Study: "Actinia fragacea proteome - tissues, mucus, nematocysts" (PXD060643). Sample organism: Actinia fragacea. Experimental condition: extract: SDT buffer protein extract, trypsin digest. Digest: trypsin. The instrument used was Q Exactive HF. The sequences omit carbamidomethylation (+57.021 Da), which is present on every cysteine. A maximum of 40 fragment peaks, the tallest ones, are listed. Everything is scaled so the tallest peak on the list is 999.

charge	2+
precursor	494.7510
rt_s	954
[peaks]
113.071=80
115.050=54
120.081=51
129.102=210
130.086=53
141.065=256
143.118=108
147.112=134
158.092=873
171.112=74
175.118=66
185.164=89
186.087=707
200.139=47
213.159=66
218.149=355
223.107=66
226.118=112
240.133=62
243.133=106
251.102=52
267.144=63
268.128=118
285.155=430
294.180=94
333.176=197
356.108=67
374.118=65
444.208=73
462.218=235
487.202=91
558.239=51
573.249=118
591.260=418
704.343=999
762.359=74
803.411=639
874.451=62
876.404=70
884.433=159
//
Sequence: NAVLEEDAK
Reliability: 99%
Other candidates: none in contention
PTMs: none | Chemical formula: C41H69N11O17 | Monoisotopic mass: 987.4873 Da | Error: +0.2 ppm | Share of listed intensity explained: 84% | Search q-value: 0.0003 | Source protein: Major antigen-like (LOC116302485, A0A6P8ILG1) | Location: 698-706 | Observed mass: 987.487 Da | Stretches of unproven order: none
Peak annotations:
m/z 129.102: y1-H2O
m/z 130.086: y1-NH3
m/z 143.118: int(AV-CO)
m/z 147.112: y1
m/z 158.092: a2
m/z 171.112: int(AV)
m/z 185.164: int(VL-CO)
m/z 186.087: b2
m/z 200.139: y2-H2O
m/z 213.159: int(VL)
m/z 218.149: y2
m/z 243.133: int(LE)
m/z 267.144: b3-H2O
m/z 268.128: b3-NH3
m/z 285.155: b3
m/z 333.176: y3
m/z 356.108: int(EED-H2O)
m/z 374.118: int(EED)
m/z 444.208: y4-H2O
m/z 462.218: y4
m/z 487.202: int(LEED)
m/z 573.249: y5-H2O
m/z 591.260: y5
m/z 704.343: y6
m/z 803.411: y7
m/z 874.451: y8